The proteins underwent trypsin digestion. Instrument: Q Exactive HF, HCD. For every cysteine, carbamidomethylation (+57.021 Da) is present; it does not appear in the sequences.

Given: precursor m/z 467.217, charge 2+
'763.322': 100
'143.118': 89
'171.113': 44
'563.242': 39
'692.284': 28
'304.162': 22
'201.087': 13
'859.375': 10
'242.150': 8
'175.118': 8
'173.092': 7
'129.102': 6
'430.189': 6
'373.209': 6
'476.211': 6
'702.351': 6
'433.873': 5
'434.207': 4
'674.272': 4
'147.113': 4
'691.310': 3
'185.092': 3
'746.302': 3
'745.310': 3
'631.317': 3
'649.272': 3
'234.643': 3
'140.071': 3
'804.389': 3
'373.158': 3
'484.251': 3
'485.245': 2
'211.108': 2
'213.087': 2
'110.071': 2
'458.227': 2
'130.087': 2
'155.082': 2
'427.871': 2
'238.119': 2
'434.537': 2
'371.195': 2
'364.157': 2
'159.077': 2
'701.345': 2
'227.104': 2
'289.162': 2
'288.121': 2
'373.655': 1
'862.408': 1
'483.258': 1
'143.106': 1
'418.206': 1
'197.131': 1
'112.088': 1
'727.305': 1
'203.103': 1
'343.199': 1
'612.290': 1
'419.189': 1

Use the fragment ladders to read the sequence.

The precursor is at m/z 467.217, its charge is 2+, and its neutral mass is 932.419 Da.

Reading from the C-terminal end, the y series starts at water plus a proton (19.018):
y1 175.118: +156.100 = R
y2 304.162: +129.044 = E
y3 419.189: +115.027 = D
y4 476.211: +57.022 = G
y5 563.242: +87.031 = S
y6 692.284: +129.042 = E
y7 763.322: +71.038 = A
How far from the last y ion to MH+? 170.10 = maybe A + V, or G + L/I; order not shown

b series (read from the N-terminus; start 1.007, a proton):
b2 171.113: +170.106 = maybe A + V, or G + L/I; order not shown
b3 242.150: +71.037 = A
b4 371.195: +129.045 = E
b5 458.227: +87.032 = S

Reading, N- to C-terminus: {170.106}AESGDER (unresolved stretches are given as masses).

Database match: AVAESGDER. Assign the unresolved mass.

AV weighs 170.106, for the gap of 170.106.
The peptide's calculated mass is 932.420 Da.

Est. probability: 99%
Peak annotations:
112.088  imm. R-17
143.118  a2
171.113  b2
173.092  internal-AE-28
175.118  y1
201.087  internal-AE
242.150  b3
288.121  internal-AES
304.162  y2
343.199  a4
371.195  b4
373.158  y7-18^2
373.655  y7-17^2
419.189  y3
458.227  b5
476.211  y4
563.242  y5
674.272  y6-18
692.284  y6
745.310  y7-18
746.302  y7-17
763.322  y7